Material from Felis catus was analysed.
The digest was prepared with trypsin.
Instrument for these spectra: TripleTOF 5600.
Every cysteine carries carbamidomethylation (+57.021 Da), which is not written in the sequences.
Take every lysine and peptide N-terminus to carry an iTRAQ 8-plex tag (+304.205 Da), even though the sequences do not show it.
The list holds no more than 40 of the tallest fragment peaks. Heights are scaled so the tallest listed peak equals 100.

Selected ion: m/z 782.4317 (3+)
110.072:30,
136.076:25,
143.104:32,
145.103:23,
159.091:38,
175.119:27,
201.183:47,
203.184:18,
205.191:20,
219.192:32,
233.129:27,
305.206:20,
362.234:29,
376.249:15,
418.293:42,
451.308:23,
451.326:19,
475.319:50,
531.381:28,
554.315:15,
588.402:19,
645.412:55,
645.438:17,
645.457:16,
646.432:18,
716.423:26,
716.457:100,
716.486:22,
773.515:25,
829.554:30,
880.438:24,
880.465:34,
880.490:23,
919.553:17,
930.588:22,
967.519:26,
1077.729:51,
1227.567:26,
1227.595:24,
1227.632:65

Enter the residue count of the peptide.
The peptide is 19 residues long.

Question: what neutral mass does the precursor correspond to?
The calculation (m/z − 1.00728) × 3 returns 2344.273 Da.

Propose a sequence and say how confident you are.
GLLGALTSTPYSPTQHLER
Probability correct: 99%

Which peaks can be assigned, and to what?
imm H at 110.072, imm Y at 136.076, y_1 at 175.119, b_1 at 362.234, b_2 at 475.319, y_4 at 554.315, b_3 at 588.402, b_4 at 645.412, b_5 at 716.457, b_6 at 829.554, y_7 at 880.465, b_7 at 930.588, y_10 at 1227.595

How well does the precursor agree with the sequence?
The mass error is +1.7 ppm, as the calculated m/z is 782.4304.

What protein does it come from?
CYFIP related Rac1 interactor B (CYRIB, A0ABI7WMQ5), residues 184 to 202.